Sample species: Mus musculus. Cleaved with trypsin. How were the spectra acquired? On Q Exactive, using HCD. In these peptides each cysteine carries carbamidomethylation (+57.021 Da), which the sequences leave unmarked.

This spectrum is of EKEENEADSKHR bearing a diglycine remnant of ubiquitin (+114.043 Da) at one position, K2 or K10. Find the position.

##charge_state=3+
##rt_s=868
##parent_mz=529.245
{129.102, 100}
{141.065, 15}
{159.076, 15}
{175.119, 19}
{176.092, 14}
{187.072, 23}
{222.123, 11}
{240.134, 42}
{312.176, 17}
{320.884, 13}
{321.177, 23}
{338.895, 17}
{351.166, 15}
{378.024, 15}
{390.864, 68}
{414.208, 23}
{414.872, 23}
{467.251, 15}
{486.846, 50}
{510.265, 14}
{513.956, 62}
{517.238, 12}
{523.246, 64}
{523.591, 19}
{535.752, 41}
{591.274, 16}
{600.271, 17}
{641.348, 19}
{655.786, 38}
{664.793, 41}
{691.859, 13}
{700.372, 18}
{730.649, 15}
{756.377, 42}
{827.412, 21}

The position is K10, as in EKEENEADSK[+114.0429]HR. K10 fits y8^2 at 535.752, y10^2 at 664.793 and y5 at 756.377; the alternative, K2, fails to.

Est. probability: 99%
Peak annotations: 175.119 -> y1 +R, 312.176 -> y2 +H, 641.348 -> y4 +SK[+114.0429], 321.177 -> y4^2, 756.377 -> y5 +D, 827.412 -> y6 +A, 414.208 -> y6^2, 535.752 -> y8^2 +NE, 600.271 -> y9^2 +E, 664.793 -> y10^2 +E, 655.786 -> y10-18^2, 240.134 -> b2-18, 523.246 -> precursor-18^3, 159.076 -> internal AD-28, 187.072 -> internal AD